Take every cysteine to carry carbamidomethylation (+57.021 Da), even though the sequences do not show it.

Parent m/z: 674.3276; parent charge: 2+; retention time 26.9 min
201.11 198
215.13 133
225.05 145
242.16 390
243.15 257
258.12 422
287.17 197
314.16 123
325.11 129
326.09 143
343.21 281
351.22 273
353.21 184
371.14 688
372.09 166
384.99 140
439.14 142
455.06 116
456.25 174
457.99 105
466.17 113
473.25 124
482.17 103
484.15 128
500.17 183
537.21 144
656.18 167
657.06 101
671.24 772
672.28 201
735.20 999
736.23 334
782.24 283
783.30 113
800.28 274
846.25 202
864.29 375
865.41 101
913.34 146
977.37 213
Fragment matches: y3 = 351.22; y4 = 466.17; y5 = 537.21; y7 = 735.20; y8 = 864.29; y9 = 977.37; b3 = 242.16; b4 = 371.14; b5 = 484.15; b4-H2O = 353.21; a4 = 343.21; a5 = 456.25; b4 isotope = 372.09; y7 isotope = 736.23; y8 isotope = 865.41
ID: LGAEIEPTADGM(+15.99)K [0.99]
Elemental formula: C56H94N14O22S
Matched intensity: 48%
Backbone bonds with an ion: 7 of 12
Species: Bacillus subtilis
Neutral mass: 1346.641 Da

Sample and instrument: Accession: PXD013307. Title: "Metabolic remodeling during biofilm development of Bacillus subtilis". The sample under study is from Bacillus subtilis subsp. subtilis NCIB 3610 = ATCC 6051 = DSM 10. Sample conditions: strain: NCIB 3610; material: pellicle biofilm cells; time: 32 h. The protein sample was treated with trypsin for digestion. Fragmentation method: HCD. The fragment scans are low resolution (about ±0.5 m/z).